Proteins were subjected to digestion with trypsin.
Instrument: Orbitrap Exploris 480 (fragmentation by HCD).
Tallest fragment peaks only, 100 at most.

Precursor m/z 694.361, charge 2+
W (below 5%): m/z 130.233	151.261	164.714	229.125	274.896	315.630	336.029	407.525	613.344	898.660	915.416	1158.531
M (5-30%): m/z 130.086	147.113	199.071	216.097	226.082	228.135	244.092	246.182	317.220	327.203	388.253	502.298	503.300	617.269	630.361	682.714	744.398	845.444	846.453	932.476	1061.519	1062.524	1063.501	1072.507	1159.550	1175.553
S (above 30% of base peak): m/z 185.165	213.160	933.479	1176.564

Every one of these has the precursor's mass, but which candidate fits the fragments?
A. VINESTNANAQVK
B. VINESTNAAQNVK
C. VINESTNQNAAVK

C

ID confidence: 99%
Fragment annotation: [(130.086, "y_1-NH3"), (147.113, "y_1"), (185.165, "a_2"), (213.160, "b_2"), (216.097, "internal TN"), (226.082, "internal NE-H2O"), (228.135, "internal IN"), (244.092, "internal NE"), (246.182, "y_2"), (317.220, "y_3"), (327.203, "b_3"), (388.253, "y_4"), (502.298, "y_5"), (630.361, "y_6"), (744.398, "y_7"), (845.444, "y_8"), (932.476, "y_9"), (1061.519, "y_10"), (1062.524, "y_10 iso1"), (1158.531, "y_11-NH3"), (1175.553, "y_11")]